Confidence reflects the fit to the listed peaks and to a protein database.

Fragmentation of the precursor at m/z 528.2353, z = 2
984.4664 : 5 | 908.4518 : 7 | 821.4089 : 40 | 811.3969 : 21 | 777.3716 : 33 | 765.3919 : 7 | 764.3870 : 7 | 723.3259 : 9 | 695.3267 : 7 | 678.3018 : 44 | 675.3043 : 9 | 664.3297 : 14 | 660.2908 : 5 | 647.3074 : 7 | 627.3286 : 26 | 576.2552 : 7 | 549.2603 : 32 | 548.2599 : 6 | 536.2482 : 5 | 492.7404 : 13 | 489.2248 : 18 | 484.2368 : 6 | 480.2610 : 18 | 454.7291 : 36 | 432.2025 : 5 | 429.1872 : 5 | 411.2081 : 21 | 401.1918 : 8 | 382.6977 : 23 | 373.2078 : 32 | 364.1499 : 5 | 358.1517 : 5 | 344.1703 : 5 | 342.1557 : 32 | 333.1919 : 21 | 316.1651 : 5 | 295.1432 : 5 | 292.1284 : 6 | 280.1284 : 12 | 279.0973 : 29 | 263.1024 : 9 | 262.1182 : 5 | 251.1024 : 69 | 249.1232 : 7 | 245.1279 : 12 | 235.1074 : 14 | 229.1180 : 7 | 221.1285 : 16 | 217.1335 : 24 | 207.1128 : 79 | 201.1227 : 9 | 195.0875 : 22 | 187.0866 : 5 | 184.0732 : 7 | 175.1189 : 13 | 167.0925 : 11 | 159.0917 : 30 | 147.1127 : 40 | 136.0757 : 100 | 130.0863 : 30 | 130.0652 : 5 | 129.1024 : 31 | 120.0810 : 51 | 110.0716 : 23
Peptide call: DYVEGMWR
Posterior probability: 98%
Also possible: n/a
Chemical formula: C47H66N12O14S
Share of listed intensity explained: 29%
Backbone bonds with an ion: 4 of 7
Taxon: Phaffia rhodozyma
Neutral mass: 1054.456 Da
Residues the ladder does not order: D1-Y2, G5-W7
Fragment ions:
ion	m/z
y(1)+	175.1189
y(4)+	549.2603
y(5)+	678.3018
y(6)+	777.3716
b(2)+	279.0973
y(2)-NH3+	344.1703
y(5)-H2O+	660.2908
a(2)+	251.1024
Imm-Y	136.0757
Imm-W	159.0917

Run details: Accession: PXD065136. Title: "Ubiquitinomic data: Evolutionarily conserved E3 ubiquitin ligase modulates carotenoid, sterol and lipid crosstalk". This sample is of Phaffia rhodozyma origin. Protein cleavage by trypsin. Mass spectrometer Q Exactive HF-X, fragmentation HCD.